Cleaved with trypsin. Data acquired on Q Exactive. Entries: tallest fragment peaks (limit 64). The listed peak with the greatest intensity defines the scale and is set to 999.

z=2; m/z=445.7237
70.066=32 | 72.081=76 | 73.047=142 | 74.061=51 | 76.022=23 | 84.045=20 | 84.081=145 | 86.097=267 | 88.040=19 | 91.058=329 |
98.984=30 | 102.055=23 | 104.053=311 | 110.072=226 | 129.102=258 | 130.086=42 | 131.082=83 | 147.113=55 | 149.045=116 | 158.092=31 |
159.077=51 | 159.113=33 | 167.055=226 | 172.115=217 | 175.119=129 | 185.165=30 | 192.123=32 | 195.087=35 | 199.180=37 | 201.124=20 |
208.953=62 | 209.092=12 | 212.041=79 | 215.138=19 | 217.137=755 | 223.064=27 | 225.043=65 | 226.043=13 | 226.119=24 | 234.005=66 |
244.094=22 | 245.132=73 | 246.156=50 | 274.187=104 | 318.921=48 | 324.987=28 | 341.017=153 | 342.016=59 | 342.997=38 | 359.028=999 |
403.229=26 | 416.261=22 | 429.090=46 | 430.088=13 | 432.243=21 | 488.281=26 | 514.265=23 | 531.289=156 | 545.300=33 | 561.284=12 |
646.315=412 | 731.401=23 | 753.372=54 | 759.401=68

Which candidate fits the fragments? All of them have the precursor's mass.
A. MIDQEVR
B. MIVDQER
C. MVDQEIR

It is A, MIDQEVR. Matched ions (b and y): 7 for A, 4 for B and 3 for C.

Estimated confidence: 0.99
Peaks accounted for: {"imm V": 72.08, "imm E-18": 84.05, "imm L/I": 86.10, "imm D": 88.04, "imm E": 102.06, "imm M": 104.05, "y1-17": 158.09, "y1": 175.12, "a2": 217.14, "b2": 245.13, "y2": 274.19, "y3": 403.23, "y4-17": 514.27, "y4": 531.29, "y5": 646.32, "y6": 759.40}